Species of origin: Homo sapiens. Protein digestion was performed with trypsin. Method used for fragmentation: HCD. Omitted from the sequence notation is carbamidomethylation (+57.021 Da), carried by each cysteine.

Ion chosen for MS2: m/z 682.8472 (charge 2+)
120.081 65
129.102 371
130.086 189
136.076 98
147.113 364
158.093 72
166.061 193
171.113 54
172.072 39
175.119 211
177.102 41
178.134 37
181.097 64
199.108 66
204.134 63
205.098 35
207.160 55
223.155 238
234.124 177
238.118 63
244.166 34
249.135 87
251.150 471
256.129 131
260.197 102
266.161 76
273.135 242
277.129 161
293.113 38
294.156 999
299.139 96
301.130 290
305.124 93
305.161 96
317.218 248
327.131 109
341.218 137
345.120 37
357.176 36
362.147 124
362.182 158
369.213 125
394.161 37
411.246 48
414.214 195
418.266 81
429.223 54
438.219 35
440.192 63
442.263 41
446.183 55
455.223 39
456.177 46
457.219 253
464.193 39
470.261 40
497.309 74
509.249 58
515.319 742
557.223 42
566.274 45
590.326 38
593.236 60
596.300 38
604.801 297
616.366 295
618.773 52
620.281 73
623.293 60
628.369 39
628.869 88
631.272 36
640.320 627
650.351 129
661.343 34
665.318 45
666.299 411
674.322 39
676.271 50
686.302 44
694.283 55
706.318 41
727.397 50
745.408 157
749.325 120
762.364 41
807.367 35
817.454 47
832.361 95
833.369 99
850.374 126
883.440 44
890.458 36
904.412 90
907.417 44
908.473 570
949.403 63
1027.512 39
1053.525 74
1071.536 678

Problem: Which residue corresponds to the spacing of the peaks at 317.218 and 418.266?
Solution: A residue mass of 101.048, that of threonine (T), matches the observed gap of 101.048.

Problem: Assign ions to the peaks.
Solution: 147.113 -> y1 +K, 260.197 -> y2 +I, 317.218 -> y3 +G, 418.266 -> y4 +T, 515.319 -> y5 +P, 616.366 -> y6 +T, 745.408 -> y7 +E, 908.473 -> y8 +Y, 1071.536 -> y9 +Y, 604.801 -> y10^2 +H, 294.156 -> b2 +(carb)-LH, 457.219 -> b3 +Y, 620.281 -> b4 +Y, 749.325 -> b5 +E, 850.374 -> b6 +T, 130.086 -> y1-NH3, 497.309 -> y5-H2O, 727.397 -> y7-H2O, 890.458 -> y8-H2O, 1053.525 -> y9-H2O, 832.361 -> b6-H2O, 129.102 -> a1, 266.161 -> a2, 429.223 -> a3, 171.113 -> internal GI, 181.097 -> internal TP-H2O, 199.108 -> internal TP, 238.118 -> internal PTG-H2O, 256.129 -> internal PTG, 273.135 -> internal HY-CO, 293.113 -> internal YE, 299.139 -> internal YY-CO, 301.130 -> internal HY, 327.131 -> internal YY, 357.176 -> internal TPTG, 369.213 -> internal PTGI, 394.161 -> internal YET, 456.177 -> internal YYE, 464.193 -> internal HYY, 557.223 -> internal YYET, 593.236 -> internal HYYE, 136.076 -> Imm-Y, 833.369 -> b6-H2O+i

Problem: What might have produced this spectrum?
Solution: (carb)-LHYYETPTGIK
Reliability: secure, 99%

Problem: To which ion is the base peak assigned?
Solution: At m/z 294.156: b2, corresponding to the first 2 residues (LH), charge 1+.